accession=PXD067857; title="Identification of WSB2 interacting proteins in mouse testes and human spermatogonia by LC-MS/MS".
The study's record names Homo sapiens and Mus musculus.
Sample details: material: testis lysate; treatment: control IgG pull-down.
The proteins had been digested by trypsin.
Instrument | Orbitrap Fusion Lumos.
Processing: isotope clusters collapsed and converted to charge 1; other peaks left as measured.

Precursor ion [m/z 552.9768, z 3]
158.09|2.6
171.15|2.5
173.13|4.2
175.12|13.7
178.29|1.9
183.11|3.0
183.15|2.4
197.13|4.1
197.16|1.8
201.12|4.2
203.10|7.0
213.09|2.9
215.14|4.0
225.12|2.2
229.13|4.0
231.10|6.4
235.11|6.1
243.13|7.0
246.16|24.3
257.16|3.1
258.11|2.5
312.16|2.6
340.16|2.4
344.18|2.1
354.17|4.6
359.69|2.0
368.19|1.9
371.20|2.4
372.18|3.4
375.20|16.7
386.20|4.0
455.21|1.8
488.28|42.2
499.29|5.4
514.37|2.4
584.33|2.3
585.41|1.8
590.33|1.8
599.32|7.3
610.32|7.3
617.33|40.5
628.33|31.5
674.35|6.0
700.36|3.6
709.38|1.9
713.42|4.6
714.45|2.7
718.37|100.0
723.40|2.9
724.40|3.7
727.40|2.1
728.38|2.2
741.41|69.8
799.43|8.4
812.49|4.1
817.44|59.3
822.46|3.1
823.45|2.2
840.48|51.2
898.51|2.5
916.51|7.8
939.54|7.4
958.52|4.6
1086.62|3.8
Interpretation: KQELELVVTELEAR
Confidence: 99%
Competing matches: none in contention
Formula: C72H125N19O25 | Calculated mass: 1655.9094 Da | Error: -0.5 ppm | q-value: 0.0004 | From protein: Myosin-14 (Myh14, Q6URW6) | Position in protein: 938-951 | Taxon: Mus musculus | Residues the ladder does not order: K1-Q2
What each peak is:
ion	m/z
y6	718.37
b6	741.41
y7	817.44
b7	840.48
y4	488.28
y5	617.33
b5	628.33
y2	246.16
y3	375.20
y1	175.12
y7-H2O	799.43
y8	916.51
b8	939.54
b5-H2O	610.32
y5-H2O	599.32
int TE-CO	203.10
int EL	243.13
int TE	231.10
b4	499.29
a6	713.42
int ELE-H2O	354.17
int VT	201.12
int VT-CO	173.13
a7	812.49
int EL-CO	215.14
b3	386.20
y2-NH3	229.13
y6-H2O	700.36
int ELE	372.18
b2	257.16
int VT-H2O	183.11
int TE-H2O	213.09
b6-H2O	723.40
y1-NH3	158.09
y8-H2O	898.51
int QE	258.11
int EL-H2O	225.12
b7-NH3	823.45
int TEL	344.18
y6(2+)	359.69
b3-H2O	368.19